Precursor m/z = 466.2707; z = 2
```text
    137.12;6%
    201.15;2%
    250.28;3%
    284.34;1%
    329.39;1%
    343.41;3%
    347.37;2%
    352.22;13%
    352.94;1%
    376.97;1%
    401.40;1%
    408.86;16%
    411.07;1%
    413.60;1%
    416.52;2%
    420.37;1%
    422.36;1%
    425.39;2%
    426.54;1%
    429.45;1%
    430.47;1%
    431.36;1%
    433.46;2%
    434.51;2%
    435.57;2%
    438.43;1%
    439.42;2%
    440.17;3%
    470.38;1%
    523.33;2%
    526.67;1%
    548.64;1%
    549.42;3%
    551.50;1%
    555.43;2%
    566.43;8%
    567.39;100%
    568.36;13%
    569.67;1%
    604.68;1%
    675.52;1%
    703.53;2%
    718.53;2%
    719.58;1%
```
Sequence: DLK(+8.01)PSTPR(+10.01)
Confidence in the match: 99%
Mods: a heavy SILAC label on K3 and a heavy SILAC label on R8 | Elemental formula: C27[13C]12H68N6[15N]6O13 | Theoretical neutral mass: 930.5253 Da | Precursor error: +1.6 ppm | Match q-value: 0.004 | Source protein: Nucleophosmin (Npm1, Q61937) | Location: 212-219 | Observed mass: 930.527 Da
Ion assignments:
```text
    137.12;6% ?
    201.15;2% ?
    250.28;3% ?
    284.34;1% ?
    329.39;1% ?
    343.41;3% y6-H2O++
    347.37;2% b3-H2O
    352.22;13% y6++
    352.94;1% ?
    376.97;1% ?
    401.40;1% ?
    408.86;16% y7++
    411.07;1% ?
    413.60;1% ?
    416.52;2% ?
    420.37;1% ?
    422.36;1% ?
    425.39;2% ?
    426.54;1% ?
    429.45;1% ?
    430.47;1% ?
    431.36;1% ?
    433.46;2% ?
    434.51;2% a4
    435.57;2% ?
    438.43;1% ?
    439.42;2% ?
    440.17;3% ?
    470.38;1% ?
    523.33;2% ?
    526.67;1% ?
    548.64;1% ?
    549.42;3% ?
    551.50;1% ?
    555.43;2% ?
    566.43;8% ?
    567.39;100% y5
    568.36;13% y5 iso1
    569.67;1% ?
    604.68;1% ?
    675.52;1% ?
    703.53;2% y6
    718.53;2% ?
    719.58;1% ?
```

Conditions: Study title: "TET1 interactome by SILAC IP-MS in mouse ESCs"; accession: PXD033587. Derived from Mus musculus. The peptides come from proteins digested with trypsin. Instrument: LTQ Orbitrap Velos, CID. Low-resolution MS/MS; allow 0.5 m/z on fragment masses.